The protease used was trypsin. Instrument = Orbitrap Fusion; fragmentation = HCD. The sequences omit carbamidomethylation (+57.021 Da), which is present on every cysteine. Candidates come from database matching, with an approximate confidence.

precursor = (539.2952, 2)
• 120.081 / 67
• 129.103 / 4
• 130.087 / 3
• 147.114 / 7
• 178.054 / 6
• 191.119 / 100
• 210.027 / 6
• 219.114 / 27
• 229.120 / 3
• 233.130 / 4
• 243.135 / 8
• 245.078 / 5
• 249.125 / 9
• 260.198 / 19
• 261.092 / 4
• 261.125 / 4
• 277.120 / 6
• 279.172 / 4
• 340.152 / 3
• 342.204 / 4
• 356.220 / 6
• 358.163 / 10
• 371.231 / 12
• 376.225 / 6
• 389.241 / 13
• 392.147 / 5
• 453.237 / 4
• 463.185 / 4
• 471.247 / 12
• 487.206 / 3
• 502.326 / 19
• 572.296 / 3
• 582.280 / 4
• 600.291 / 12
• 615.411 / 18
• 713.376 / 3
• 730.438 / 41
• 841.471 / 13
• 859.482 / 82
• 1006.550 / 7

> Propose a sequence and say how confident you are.
AFEDILELK - very strong

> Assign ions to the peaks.
* 147.114 = y1
* 260.198 = y2
* 389.241 = y3
* 502.326 = y4
* 615.411 = y5
* 730.438 = y6
* 859.482 = y7
* 1006.550 = y8
* 219.114 = b2
* 463.185 = b4
* 129.103 = y1-H2O
* 130.087 = y1-NH3
* 371.231 = y3-H2O
* 841.471 = y7-H2O
* 191.119 = a2
* 229.120 = internal DI
* 243.135 = internal LE
* 245.078 = internal ED
* 249.125 = internal FE-CO
* 277.120 = internal FE
* 340.152 = internal EDI-H2O
* 342.204 = internal DIL
* 356.220 = internal ILE
* 358.163 = internal EDI
* 392.147 = internal FED
* 471.247 = internal EDIL
* 120.081 = imm. F

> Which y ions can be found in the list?
y1, y2, y3, y4, y5, y6, y7 and y8.

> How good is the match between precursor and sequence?
Error +0.4 ppm vs. calculated m/z 539.2950.

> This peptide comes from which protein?
CoA activase (kuste2937, Q1Q104, Kuenenia stuttgartiensis), residues 244 to 252; the same sequence is also encoded elsewhere (other genes: 2).